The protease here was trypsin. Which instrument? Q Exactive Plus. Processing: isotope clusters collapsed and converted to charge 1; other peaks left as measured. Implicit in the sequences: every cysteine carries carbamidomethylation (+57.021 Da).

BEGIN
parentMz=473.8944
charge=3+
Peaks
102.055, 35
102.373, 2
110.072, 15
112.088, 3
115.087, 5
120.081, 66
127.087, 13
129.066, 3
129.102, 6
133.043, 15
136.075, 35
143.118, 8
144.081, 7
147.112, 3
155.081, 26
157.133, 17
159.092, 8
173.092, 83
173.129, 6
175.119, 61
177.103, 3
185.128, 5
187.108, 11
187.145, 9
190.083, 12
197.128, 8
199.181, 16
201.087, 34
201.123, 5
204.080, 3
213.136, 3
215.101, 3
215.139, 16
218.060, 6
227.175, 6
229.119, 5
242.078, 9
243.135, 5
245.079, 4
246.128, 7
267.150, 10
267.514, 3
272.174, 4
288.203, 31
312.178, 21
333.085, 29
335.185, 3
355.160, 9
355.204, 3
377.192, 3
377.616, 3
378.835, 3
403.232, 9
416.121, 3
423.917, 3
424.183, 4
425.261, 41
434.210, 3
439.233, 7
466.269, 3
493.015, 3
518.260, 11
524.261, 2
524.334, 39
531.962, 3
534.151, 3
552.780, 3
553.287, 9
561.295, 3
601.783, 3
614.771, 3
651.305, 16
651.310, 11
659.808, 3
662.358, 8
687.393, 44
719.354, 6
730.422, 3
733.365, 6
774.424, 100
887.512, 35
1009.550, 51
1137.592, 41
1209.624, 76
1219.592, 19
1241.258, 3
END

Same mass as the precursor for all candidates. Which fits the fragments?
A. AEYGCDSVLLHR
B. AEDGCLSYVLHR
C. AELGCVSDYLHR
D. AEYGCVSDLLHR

B
The b and y ion matches total 6 for A, 11 for B, 6 for C and 6 for D.

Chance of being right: 0.99
Ions assigned: 175.12 is y1 +R; 312.18 is y2 +H; 425.26 is y3 +L; 213.14 is y3 2+; 524.33 is y4 +V; 687.39 is y5 +Y; 774.42 is y6 +S; 887.51 is y7 +L; 552.78 is y9 2+ +GC; 1219.59 is y10 +D; 201.09 is b2 +AE; 601.78 is y10-NH3 2+; 173.09 is a2; 173.13 is internal-LS-CO; 201.12 is internal-LS; 218.06 is internal-GC; 245.08 is internal-ED; 333.09 is internal-DGC; 102.06 is imm E; 110.07 is imm H; 112.09 is imm R-NH3; 133.04 is imm C(cam); 136.08 is imm Y